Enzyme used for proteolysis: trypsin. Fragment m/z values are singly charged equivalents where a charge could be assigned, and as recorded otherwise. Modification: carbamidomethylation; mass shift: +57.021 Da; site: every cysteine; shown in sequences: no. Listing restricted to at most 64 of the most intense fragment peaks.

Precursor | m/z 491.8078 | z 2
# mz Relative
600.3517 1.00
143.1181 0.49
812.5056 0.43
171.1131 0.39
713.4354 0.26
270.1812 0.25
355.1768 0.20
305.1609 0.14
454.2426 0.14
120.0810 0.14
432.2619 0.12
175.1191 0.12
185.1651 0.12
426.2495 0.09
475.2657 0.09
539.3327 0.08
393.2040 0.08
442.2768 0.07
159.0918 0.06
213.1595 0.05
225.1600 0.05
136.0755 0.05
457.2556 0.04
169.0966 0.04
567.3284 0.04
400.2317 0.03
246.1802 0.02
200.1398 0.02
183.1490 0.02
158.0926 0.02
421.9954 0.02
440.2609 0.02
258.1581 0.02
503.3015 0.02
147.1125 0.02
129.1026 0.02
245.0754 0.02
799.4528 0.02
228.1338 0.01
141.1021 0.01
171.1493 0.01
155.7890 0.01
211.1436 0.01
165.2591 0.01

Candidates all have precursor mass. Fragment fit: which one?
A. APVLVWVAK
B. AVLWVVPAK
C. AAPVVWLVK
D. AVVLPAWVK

Selected: D, AVVLPAWVK. Matching the b and y ions to the spectrum gives 3 for A, 3 for B, 2 for C and 9 for D.

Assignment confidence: 99%
Fragment assignments: 129.1026 y1-H2O; 141.1021 internal PA-CO; 143.1181 a2; 147.1125 y1; 159.0918 W immonium; 169.0966 internal PA; 171.1131 b2; 183.1490 internal LP-CO; 185.1651 internal VL-CO; 211.1436 internal LP; 213.1595 internal VL; 246.1802 y2; 270.1812 b3; 355.1768 internal PAW; 432.2619 y3; 454.2426 internal PAWV; 503.3015 y4; 600.3517 y5; 713.4354 y6; 812.5056 y7